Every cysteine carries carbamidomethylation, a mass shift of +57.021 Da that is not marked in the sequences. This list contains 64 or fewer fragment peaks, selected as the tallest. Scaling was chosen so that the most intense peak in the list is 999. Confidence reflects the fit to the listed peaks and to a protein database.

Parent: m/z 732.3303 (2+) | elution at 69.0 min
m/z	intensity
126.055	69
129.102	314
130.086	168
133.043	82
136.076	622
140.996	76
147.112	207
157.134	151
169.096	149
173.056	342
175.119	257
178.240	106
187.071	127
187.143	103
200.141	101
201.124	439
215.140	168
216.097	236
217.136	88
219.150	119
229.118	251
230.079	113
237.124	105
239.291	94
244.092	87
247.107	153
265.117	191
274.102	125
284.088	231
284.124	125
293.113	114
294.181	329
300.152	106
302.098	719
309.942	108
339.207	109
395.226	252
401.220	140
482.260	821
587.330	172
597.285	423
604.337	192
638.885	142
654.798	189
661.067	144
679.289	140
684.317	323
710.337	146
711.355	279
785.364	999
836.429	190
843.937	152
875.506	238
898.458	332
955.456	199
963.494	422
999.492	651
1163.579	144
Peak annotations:
- 129.102: y1-H2O
- 130.086: y1-NH3
- 136.076: imm Y
- 147.112: y1
- 173.056: b2
- 187.071: int(GE)
- 187.143: int(TL-CO)
- 215.140: int(TL)
- 237.124: int(YT-CO)
- 247.107: int(YT-H2O)
- 265.117: int(YT)
- 274.102: a3
- 284.088: b3-H2O
- 293.113: int(EY)
- 294.181: y2
- 302.098: b3
- 395.226: y3
- 482.260: y4
- 597.285: y5
- 679.289: b6
- 684.317: y6
- 785.364: y7
- 898.458: y8
- 999.492: y9
Potential peptides:
1. DGEYTLTSN(deam)STFK [confident, 99%]
Modified residues: deamidation on N9; Molecular formula: C63H94N14O26; Error: -0.2 ppm; Backbone bonds with an ion: 11 of 12; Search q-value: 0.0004; Observed mass: 1462.646 Da; Residues whose order the peaks leave open: D1-G2

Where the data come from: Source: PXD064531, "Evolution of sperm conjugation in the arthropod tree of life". Conditions of this sample: organism: Cuerna striata; material: spermatostyles (pooled from several males); extract: SDS-PAGE gel slice, in-gel tryptic digest; fraction: gel slice 3. Protease used: trypsin. Acquired on Orbitrap Fusion Lumos.